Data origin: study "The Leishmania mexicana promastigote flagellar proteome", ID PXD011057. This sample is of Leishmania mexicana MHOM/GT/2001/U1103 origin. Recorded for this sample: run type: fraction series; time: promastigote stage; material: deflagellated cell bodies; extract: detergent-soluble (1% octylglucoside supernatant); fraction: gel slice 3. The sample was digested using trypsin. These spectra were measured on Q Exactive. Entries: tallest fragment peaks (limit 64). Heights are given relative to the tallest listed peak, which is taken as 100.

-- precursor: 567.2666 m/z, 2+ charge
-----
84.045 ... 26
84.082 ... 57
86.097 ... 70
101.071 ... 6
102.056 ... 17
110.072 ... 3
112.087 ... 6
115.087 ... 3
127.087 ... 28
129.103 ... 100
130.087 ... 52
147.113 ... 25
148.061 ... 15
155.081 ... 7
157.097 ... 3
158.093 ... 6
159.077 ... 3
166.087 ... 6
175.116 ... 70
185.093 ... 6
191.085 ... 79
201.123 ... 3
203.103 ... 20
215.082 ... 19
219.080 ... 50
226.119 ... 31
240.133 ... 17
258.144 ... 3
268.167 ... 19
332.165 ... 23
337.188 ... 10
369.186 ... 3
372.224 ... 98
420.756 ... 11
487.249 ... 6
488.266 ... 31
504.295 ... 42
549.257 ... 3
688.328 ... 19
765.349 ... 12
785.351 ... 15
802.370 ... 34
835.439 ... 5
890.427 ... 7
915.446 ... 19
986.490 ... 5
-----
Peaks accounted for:
| m/z | ion |
|---|---|
| 84.05 | immonium Q-17 |
| 84.08 | immonium K-17 |
| 86.10 | immonium L/I |
| 101.07 | immonium Q |
| 129.10 | y(1)-18 |
| 130.09 | y(1)-17 |
| 147.11 | y(1) |
| 155.08 | b(2)-64 |
| 191.09 | a(2) |
| 219.08 | b(2) |
| 226.12 | PQ internal |
| 258.14 | y(2)-17 |
| 268.17 | b(3)-64 |
| 332.17 | b(3) |
| 372.22 | y(3) |
| 487.25 | y(4) |
| 688.33 | y(6) |
| 802.37 | y(7) |
| 915.45 | y(8) |
| 986.49 | y(9) |
Best hit: M[Oxidation]ALNSNDPQK (prob. 0.99)
Modifications: oxidation on M1
Theoretical neutral mass: 1132.5183 Da
Mass error: +0.3 ppm
Share of listed intensity explained: 67%
Backbone bonds with an ion: 7 of 9
From protein: Intraflagellar transport protein 172 (LMXM_21_0980, E9AV82)
Species: Leishmania mexicana
Observed mass: 1132.519 Da